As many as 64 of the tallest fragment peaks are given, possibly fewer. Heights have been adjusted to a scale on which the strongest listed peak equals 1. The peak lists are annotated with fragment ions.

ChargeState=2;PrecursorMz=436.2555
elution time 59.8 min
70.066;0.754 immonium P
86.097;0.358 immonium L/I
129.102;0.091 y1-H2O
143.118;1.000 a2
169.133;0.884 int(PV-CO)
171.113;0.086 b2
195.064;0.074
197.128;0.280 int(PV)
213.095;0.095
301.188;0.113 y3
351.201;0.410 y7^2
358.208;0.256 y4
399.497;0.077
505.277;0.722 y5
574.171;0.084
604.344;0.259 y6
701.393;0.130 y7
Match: GIPVFGPGK, firm, 99%
PTMs: none; Molecular formula: C42H66N10O10; Monoisotopic mass: 870.4963 Da; Explained intensity: 94%; Bond coverage: 5 of 8; Order not shown by the fragments: G1-I2, P7-K9

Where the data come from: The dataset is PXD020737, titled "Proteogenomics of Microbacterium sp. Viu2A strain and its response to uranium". The biological source of the sample is Microbacterium sp. Conditions of this sample: strain: Viu2A. Digestion protease: trypsin. Acquisition was done on Q Exactive HF.